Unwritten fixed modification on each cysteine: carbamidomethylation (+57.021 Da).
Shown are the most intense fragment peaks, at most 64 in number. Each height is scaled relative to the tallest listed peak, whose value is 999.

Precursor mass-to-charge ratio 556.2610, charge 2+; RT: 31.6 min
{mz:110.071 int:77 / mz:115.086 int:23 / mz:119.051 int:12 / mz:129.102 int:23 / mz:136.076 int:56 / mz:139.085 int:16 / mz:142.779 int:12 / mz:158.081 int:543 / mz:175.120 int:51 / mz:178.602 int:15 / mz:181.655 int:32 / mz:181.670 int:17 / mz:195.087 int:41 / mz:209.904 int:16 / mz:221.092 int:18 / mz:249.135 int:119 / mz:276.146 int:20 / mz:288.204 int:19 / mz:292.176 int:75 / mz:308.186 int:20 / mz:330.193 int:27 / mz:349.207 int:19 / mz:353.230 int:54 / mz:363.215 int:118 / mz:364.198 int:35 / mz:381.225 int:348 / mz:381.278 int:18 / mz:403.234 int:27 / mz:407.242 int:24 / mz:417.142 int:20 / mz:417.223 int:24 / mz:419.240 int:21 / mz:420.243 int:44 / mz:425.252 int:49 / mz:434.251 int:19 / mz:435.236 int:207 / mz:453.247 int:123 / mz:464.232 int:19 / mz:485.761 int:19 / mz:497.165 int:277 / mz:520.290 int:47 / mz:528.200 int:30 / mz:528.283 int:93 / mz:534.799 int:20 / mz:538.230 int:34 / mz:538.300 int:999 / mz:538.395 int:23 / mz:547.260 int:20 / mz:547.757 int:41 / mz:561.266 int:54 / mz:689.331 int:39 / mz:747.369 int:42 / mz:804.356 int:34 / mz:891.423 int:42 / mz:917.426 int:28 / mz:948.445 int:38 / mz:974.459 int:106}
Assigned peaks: 175.12 is y1, 403.23 is y3, 689.33 is y6, 804.36 is y7, 917.43 is y8, 974.46 is y9, 195.09 is b2, 547.26 is precursor-H2O²⁺, 547.76 is precursor-NH3²⁺, 110.07 is immonium H
Ranked matches:
1) HGLDNGDLDR, 90%
Error: +1.8 ppm; Bonds covered: 6 of 9; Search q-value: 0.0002; Protein match: Possible conserved protein CpsA (cpsA, O06347); Location: 256-265

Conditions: The sample comes from Mycobacterium tuberculosis H37Rv. Proteolytic enzyme: trypsin. Acquired on Orbitrap Eclipse.